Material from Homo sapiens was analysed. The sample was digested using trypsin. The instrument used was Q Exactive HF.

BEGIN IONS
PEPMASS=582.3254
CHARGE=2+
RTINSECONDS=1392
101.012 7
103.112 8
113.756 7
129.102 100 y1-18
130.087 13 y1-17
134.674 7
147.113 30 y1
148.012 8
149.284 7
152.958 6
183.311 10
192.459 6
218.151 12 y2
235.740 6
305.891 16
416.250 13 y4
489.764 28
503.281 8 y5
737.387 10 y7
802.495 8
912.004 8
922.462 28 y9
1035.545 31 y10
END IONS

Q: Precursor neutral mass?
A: Applying (m/z − 1.00728) × 2 yields 1162.636 Da.

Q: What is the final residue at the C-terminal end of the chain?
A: That is lysine (K).

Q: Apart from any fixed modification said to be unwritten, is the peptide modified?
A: No modification to report.

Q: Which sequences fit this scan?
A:
  KLGQYASPTAK [confident]

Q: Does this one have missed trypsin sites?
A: Yes: after K1 (1 in all).

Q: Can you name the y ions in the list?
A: y1, y2, y4, y5, y7, y9 and y10.

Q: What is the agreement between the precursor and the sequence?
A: +1.4 ppm, based on a calculated m/z of 582.3246.

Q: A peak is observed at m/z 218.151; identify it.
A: Ion: y2. m/z: 218.151. Corresponds to the last 2 residues (AK), charge 1+.